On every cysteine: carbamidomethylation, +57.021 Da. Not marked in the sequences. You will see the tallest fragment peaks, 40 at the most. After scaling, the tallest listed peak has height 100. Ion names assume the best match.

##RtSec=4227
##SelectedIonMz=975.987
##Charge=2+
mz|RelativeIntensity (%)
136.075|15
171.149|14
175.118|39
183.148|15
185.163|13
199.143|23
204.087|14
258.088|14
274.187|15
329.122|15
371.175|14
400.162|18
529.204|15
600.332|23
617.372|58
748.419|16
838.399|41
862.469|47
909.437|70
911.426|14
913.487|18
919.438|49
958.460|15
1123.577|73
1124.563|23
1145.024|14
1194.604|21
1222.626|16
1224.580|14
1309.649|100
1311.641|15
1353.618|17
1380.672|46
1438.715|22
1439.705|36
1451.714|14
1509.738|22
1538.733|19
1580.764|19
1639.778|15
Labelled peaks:
mz,ion
136.075,Imm-Y
175.118,y1
183.148,a2
258.088,int(PC)
371.175,b3
400.162,int(PCAA)
529.204,int(PCAAE)
838.399,y7
909.437,y8
911.426,b9-H2O
919.438,y17 2+
1123.577,y10
1222.626,y11
1309.649,y12
1438.715,y13
1509.738,y14
1580.764,y15
Best match: IPCAAESVTIAYNESIGR - secure, 99%
PTMs: only the fixed ones
Elemental formula: C83H135N23O29S
Calculated mass: 1949.9517 Da
Bonds covered: 10 of 17
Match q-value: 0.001
Organism: Nasonia vitripennis
Precursor neutral mass: 1949.959 Da
Order not shown by the fragments: P2-C3, T9-I10, Y12-G17

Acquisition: The biological source of the sample is Nasonia vitripennis. Digestion: trypsin. Instrument = Q Exactive HF.